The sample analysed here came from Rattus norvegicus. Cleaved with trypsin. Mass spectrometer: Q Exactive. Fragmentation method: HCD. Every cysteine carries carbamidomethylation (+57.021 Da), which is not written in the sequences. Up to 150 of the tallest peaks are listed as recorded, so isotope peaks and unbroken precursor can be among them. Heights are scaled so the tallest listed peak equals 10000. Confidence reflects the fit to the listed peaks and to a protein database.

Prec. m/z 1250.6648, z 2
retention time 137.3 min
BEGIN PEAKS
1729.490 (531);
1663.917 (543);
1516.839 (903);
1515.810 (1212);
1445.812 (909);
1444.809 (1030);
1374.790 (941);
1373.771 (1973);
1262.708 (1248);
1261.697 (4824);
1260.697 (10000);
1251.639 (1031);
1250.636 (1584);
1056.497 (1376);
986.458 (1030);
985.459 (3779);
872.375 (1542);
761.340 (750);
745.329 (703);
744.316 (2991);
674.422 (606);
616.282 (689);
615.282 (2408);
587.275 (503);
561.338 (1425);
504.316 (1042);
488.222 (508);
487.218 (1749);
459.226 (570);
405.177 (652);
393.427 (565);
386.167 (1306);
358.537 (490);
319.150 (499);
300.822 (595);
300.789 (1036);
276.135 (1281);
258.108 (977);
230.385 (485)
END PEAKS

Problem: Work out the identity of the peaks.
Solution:
504.316 y4
561.338 y5 +G
674.422 y6 +L
1260.697 y11
1373.771 y12 +I
1444.809 y13 +A
487.218 b4
744.316 b6 +QE
872.375 b7 +Q
985.459 b8 +L
1056.497 b9 +A
258.108 int(QE)
276.135 int(FQ)
386.167 int(QEQ)
405.177 int(FQE)
488.222 b4 M+1
986.458 b8 M+1
1261.697 y11 M+1
1262.708 y11 M+2
1445.812 y13 M+1

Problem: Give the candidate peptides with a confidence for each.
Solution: (-17.03)-QDIFQEQLAAIPEFVNLGPLFK [almost certain, 99%]

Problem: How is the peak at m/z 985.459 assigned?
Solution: The ion b8 gives the peak at m/z 985.459; it corresponds to the first 8 residues (QDIFQEQL), charge 1+.

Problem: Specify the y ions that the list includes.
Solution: y4, y5, y6, y11, y12 and y13.

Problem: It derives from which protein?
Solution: Coatomer subunit gamma-2 (Copg2, D4ABY2), residues 607 to 628.

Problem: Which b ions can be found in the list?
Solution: b4, b6, b7, b8 and b9.